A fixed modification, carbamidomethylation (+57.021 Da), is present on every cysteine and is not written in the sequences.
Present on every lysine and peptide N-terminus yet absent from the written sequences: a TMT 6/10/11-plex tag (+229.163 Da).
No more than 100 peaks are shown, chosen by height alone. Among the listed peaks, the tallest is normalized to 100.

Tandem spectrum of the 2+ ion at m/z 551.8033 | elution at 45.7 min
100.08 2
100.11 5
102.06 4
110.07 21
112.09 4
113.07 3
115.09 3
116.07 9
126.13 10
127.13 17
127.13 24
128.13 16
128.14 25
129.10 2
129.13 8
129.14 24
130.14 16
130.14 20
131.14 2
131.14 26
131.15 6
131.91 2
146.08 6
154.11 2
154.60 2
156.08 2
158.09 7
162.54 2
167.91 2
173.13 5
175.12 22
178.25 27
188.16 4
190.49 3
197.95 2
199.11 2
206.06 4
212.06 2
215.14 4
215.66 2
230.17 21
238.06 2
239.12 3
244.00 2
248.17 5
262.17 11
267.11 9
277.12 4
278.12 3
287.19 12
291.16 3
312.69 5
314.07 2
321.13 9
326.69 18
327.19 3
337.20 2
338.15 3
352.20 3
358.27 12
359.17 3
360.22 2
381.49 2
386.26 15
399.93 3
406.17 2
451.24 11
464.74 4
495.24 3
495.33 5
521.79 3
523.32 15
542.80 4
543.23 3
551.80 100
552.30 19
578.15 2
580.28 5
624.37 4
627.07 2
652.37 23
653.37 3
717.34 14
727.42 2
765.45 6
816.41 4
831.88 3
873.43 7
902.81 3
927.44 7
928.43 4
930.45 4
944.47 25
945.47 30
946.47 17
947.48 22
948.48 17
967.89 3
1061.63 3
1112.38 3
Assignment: GVHEIM(+31.99)R
Confidence: fairly high
Also possible: n/a
PTMs: dioxidation on M6 | Chemical formula: C43[13C]4H80N13[15N]O14S | Bond coverage: 6 of 6 | From protein: Uncharacterized protein (Dhaf_0992, B8FYG5) | Location: 525-531 | Neutral mass: 1101.592 Da | Residues the ladder does not order: none
Matched peaks:
- 551.80: p²⁺
- 131.14: reporter
- 128.14: reporter
- 129.14: reporter
- 127.13: reporter
- 652.37: b4
- 175.12: y1
- 230.17: intact tag
- 110.07: H immonium
- 130.14: reporter
- 552.30: p²⁺ isotope
- 326.69: b4²⁺
- 127.13: reporter
- 130.14: reporter
- 128.13: reporter
- 523.32: b3
- 386.26: b2
- 717.34: y5
- 358.27: a2
- 287.19: b1
- 451.24: y3
- 126.13: reporter
- 321.13: y2-NH3
- 129.13: reporter
- 158.09: y1-NH3
- 765.45: b5
- 131.15: reporter
- 495.33: a3
- 580.28: y4
- 102.06: E immonium
- 542.80: p-H2O²⁺
- 624.37: a4
- 112.09: R-NH3 immonium
- 464.74: b6²⁺
- 816.41: y6
- 338.15: y2
- 653.37: b4 isotope
- 327.19: b4²⁺ isotope
- 543.23: internal HEIM(+31.99)
- 359.17: y5²⁺
- 406.17: internal EIM(+31.99)
- 131.14: reporter

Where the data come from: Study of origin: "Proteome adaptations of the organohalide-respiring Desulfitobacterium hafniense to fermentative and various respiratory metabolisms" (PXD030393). Sample organism: Desulfitobacterium hafniense DCB-2. Sample conditions: strain: DCB-2; material: cells; extract: OFF-Gel peptide fraction; fraction: 09. The protein sample was treated with trypsin for digestion. Data were collected with HCD fragmentation on Orbitrap Fusion Lumos.